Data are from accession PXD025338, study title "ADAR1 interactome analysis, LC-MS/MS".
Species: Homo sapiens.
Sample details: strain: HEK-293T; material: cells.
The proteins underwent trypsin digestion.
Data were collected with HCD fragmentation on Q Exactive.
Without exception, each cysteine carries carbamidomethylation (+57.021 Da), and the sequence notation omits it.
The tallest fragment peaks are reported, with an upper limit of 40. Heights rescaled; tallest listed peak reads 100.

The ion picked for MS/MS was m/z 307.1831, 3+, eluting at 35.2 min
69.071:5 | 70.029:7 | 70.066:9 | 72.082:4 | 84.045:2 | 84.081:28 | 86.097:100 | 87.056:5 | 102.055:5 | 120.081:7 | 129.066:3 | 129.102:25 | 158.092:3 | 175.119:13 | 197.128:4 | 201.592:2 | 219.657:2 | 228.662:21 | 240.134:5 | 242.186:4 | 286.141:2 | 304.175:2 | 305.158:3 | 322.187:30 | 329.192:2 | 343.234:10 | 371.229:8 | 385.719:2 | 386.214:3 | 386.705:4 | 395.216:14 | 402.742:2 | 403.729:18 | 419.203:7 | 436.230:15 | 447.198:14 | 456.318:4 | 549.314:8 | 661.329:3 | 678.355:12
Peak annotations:
175.119,y1
322.187,y2
436.230,y3
549.314,y4
678.355,y5
403.729,y6^2
242.186,b2
371.229,b3
158.092,y1-NH3
304.175,y2-H2O
305.158,y2-NH3
419.203,y3-NH3
661.329,y5-NH3
395.216,y6-NH3^2
343.234,a3
84.045,immonium E-H2O
84.081,immonium K-NH3
86.097,immonium L/I
87.056,immonium N
102.055,immonium E
120.081,immonium F
Rank 1: LKEINFR [99%]
Monoisotopic mass: 918.5287 Da
Precursor mass error: -1.3 ppm
Intensity explained: 71%